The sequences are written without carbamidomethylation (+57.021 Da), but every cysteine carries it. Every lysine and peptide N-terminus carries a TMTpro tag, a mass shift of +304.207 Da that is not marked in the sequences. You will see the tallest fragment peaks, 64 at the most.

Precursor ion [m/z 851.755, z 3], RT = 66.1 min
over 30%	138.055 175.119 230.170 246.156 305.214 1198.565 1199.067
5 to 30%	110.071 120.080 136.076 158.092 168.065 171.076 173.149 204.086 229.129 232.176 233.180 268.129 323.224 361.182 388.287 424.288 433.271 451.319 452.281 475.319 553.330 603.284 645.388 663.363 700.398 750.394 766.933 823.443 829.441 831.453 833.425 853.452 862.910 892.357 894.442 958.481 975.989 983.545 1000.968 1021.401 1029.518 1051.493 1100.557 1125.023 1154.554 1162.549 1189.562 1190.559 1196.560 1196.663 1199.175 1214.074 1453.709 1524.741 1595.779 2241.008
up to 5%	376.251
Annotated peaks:
mz,ion
175.119,y1
246.156,y2
361.182,y3
603.284,y5
892.357,y7
1021.401,y8
1453.709,y9
1524.741,y10
1595.779,y11
862.910,y12++
1000.968,y14++
1051.493,y15++
452.281,b1
553.330,b2
700.398,b3
829.441,b4
958.481,b5
1029.518,b6
1100.557,b7
766.933,b8++
831.453,b9++
975.989,b11++
1154.554,b14++
158.092,y1-NH3
229.129,y2-NH3
424.288,a1
120.080,immonium F
305.214,whole tag
Match: FTFEEAAKECENQDAR
Match confidence: near certain
Chemical formula: C97[13C]14H171N25[15N]4O37S
Calculated mass: 2552.2462 Da
Explained intensity: 46%
Backbone bonds with an ion: 13 of 15
Protein match: Versican core protein (VCAN, P13611)
Location: 261-276
Residues whose order the peaks leave open: C10-E11, N12-Q13

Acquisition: The sample derives from Homo sapiens. Enzymatic digestion was performed using trypsin. Data were collected with HCD fragmentation on Orbitrap Exploris 480.